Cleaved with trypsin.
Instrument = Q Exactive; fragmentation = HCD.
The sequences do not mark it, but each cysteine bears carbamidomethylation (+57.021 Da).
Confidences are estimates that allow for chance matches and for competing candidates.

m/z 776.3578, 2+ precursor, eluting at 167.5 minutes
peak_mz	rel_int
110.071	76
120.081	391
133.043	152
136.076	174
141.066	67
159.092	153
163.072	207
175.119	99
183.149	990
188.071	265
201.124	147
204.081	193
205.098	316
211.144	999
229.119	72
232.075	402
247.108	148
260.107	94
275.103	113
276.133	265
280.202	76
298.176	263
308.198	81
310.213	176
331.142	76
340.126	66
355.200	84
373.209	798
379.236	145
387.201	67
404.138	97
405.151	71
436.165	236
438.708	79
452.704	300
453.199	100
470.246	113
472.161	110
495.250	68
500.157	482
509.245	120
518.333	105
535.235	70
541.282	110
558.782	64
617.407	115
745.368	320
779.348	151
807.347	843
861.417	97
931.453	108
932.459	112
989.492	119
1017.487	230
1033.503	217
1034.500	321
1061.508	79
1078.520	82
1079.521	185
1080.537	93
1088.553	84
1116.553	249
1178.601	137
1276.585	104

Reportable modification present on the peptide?
No.

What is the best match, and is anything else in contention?
SDHCPPIPLVCAW
Confidence: confident, 99%
Runners-up: n/a

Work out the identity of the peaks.
y1 205.098, y2 276.133, y3 436.165, y4 535.235, y6 745.368, b3 340.126, b4 500.157, b7 807.347, b8^2 452.704, b9 1017.487, b9^2 509.245, b10 1116.553, b10^2 558.782, b11 1276.585, a4 472.161, a7 779.348, a9 989.492, a10 1088.553, int PPI 308.198, int PLV 310.213, int VCA 331.142, int PLVC 470.246, int PPIPL 518.333, int PLVCA 541.282, int PPIPLV 617.407, imm(H) 110.071, imm(C(cam)) 133.043, imm(W) 159.092